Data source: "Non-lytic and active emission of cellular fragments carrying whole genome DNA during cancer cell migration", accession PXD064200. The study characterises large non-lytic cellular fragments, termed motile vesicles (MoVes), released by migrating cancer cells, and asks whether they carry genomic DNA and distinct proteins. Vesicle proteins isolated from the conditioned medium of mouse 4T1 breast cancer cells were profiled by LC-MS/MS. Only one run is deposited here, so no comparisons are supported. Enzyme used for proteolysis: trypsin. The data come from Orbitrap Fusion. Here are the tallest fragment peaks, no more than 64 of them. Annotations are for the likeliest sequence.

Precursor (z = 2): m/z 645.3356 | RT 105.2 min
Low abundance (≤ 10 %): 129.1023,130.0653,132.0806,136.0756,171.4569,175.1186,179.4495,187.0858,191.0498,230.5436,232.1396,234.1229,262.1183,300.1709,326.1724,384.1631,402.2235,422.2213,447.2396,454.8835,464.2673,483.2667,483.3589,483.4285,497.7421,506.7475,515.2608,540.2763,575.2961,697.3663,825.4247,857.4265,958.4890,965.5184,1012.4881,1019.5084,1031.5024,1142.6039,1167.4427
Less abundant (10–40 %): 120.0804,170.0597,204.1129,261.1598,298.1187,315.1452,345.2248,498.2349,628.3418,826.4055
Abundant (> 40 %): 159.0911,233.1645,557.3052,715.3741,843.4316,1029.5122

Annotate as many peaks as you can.
175.1186 [y1], 232.1396 [y2], 345.2248 [y3], 557.3052 [y5], 628.3418 [y6], 715.3741 [y7], 843.4316 [y8], 422.2213 [y8 2+], 1029.5122 [y9], 515.2608 [y9 2+], 1142.6039 [y10], 261.1598 [b2], 447.2396 [b3], 575.2961 [b4], 540.2763 [y5-NH3], 697.3663 [y7-H2O], 825.4247 [y8-H2O], 826.4055 [y8-NH3], 1012.4881 [y9-NH3], 506.7475 [y9-NH3 2+], 233.1645 [a2], 300.1709 [int IW], 315.1452 [int WQ], 326.1724 [int PDI], 120.0804 [imm. F], 159.0911 [imm. W]

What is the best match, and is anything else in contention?
FIWQSAPDIGR 99%

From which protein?
Gag-Pol polyprotein (gag-pro-pol, G4V4Z1), residues 395 to 405; it is shared, with other genes numbering 13.